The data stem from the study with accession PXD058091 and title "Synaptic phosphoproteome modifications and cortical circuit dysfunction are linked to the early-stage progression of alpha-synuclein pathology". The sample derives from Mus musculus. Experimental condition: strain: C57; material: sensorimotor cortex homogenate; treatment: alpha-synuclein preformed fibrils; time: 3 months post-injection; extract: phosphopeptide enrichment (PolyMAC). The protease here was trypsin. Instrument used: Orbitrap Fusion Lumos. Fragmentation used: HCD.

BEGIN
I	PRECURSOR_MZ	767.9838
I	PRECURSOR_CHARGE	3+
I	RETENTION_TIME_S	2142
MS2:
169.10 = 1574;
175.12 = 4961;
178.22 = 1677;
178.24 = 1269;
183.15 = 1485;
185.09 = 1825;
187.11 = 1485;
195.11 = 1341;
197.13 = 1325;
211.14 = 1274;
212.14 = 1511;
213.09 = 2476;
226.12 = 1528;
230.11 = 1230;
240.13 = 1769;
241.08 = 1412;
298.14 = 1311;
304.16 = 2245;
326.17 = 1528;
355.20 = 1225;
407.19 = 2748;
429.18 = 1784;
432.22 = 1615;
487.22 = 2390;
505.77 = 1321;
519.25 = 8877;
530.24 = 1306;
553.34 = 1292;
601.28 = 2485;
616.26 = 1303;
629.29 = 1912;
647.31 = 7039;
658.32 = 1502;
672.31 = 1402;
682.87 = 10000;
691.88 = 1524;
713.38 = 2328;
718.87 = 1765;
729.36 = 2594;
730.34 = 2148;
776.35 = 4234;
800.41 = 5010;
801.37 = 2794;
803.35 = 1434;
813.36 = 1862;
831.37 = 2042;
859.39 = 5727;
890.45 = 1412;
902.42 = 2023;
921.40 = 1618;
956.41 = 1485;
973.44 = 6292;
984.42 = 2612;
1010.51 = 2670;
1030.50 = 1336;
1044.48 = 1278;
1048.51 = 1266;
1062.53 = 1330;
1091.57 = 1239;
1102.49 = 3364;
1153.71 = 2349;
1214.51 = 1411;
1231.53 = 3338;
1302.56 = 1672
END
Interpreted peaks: 175.12 [y1] | 304.16 [y2] | 432.22 [y3] | 519.25 [y4] | 647.31 [y5] | 776.35 [y6] | 601.28 [b5] | 730.34 [b6] | 831.37 [b7] | 902.42 [b8] | 973.44 [b9] | 487.22 [b9++] | 1102.49 [b10] | 1231.53 [b11] | 616.26 [b11++] | 629.29 [y5-H2O] | 859.39 [y7-H3PO4] | 1302.56 [y11-H3PO4] | 813.36 [b7-H2O] | 407.19 [b7-H2O++] | 956.41 [b9-NH3] | 1214.51 [b11-NH3] | 169.10 [internal PA] | 429.18 [internal PAME]
Candidate: (+42.01)-MKPAMETAAEENT(+79.97)EQSQER
Assignment confidence: 0.99
Modified residues: acetylation on the N-terminus and phosphorylation on T13 | Formula: C88H145N26O40PS2 | Theoretical neutral mass: 2300.9290 Da | Intensity explained: 49% | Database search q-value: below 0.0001 | Protein: Neuronal membrane glycoprotein M6-b (Gpm6b, P35803) | Species: Mus musculus | Precursor neutral mass: 2300.930 Da